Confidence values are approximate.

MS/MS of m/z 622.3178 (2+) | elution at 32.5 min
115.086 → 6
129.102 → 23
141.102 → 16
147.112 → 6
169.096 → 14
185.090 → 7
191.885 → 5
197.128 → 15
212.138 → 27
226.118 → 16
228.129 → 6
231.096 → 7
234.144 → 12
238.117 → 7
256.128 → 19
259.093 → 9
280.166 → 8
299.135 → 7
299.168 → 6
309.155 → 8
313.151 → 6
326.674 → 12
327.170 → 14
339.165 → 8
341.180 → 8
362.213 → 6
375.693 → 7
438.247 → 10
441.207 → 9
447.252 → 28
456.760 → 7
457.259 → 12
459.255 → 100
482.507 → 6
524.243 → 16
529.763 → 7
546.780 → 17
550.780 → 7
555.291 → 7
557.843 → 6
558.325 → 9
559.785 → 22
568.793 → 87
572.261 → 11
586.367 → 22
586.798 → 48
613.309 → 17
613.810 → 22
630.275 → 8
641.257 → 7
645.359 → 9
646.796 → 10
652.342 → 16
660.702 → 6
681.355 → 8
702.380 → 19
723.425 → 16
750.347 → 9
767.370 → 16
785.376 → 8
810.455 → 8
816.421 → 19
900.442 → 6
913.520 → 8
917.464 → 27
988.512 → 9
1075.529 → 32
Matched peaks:
147.112 → y1 +K
234.144 → y2 +S
459.255 → y4 +PQ
558.325 → y5 +V
645.359 → y6 +S
702.380 → y7 +G
816.421 → y8 +N
917.464 → y9 +T
988.512 → y10 +A
1075.529 → y11 +S
586.798 → y12^2 +P
169.096 → b2 +AP
256.128 → b3 +S
327.170 → b4 +A
785.376 → b9
129.102 → y1-18
900.442 → y9-17
529.763 → y11-17^2
238.117 → b3-18
309.155 → b4-18
524.243 → b6-18
767.370 → b9-18
141.102 → a2
613.309 → prec-18^2
613.810 → prec-17^2
185.090 → int PS
197.128 → int VP
226.118 → int PQ
313.151 → int PQS
341.180 → int GSVP
Possible sequences:
- APSATNGSVPQSK, probability 0.99
Molecular formula: C51H86N16O20
Precursor error: +0.5 ppm
Intensity explained: 54%
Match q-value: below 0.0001
Precursor neutral mass: 1242.621 Da

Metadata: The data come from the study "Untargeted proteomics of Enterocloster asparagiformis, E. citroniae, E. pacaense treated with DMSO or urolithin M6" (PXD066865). The protease here was trypsin. MS used: Orbitrap Fusion.